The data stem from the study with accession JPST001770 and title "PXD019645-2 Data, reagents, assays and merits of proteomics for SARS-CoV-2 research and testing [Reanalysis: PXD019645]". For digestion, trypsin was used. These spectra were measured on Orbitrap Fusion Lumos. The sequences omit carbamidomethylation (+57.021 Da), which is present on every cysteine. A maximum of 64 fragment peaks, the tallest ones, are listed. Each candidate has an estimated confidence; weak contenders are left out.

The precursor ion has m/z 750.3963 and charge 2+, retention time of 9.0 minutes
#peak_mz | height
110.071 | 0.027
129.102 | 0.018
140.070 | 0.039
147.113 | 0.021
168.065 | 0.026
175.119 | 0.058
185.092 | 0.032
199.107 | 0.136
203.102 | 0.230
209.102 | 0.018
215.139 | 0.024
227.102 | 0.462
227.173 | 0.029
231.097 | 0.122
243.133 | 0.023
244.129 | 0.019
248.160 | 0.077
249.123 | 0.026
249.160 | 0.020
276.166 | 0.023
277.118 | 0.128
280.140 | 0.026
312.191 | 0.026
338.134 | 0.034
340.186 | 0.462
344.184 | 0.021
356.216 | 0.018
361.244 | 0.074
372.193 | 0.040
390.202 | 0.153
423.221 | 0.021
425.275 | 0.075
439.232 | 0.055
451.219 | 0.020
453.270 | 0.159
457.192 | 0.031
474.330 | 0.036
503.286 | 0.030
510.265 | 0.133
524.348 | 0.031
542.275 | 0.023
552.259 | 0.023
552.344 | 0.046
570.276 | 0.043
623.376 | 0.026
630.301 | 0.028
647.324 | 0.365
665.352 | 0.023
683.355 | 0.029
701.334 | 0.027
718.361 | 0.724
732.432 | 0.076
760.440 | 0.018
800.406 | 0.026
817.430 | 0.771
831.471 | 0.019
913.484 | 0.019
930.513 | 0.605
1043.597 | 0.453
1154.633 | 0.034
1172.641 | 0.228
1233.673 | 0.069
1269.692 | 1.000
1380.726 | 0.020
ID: TEPELLVAHAYTR [confident, 99%]
Elemental formula: C67H106N18O21 | Precursor mass error: +0.0 ppm | Intensity explained: 84% | Bond coverage: 11 of 12
Assignments:
* 110.071 = immonium H
* 175.119 = y1
* 199.107 = int EP-CO
* 203.102 = a2
* 209.102 = int AH
* 215.139 = int EL-CO
* 227.102 = int EP
* 227.173 = int LL
* 231.097 = b2
* 243.133 = int EL
* 276.166 = y2
* 280.140 = int AHA
* 340.186 = int PEL
* 356.216 = int ELL
* 439.232 = y3
* 453.270 = int PELL
* 457.192 = b4
* 510.265 = y4
* 570.276 = b5
* 623.376 = int PELLVA
* 630.301 = y5-NH3
* 647.324 = y5
* 665.352 = b6-H2O
* 683.355 = b6
* 701.334 = y6-NH3
* 718.361 = y6
* 800.406 = y7-NH3
* 817.430 = y7
* 913.484 = y8-NH3
* 930.513 = y8
* 1043.597 = y9
* 1154.633 = y10-H2O
* 1172.641 = y10
* 1269.692 = y11
* 1380.726 = y12-H2O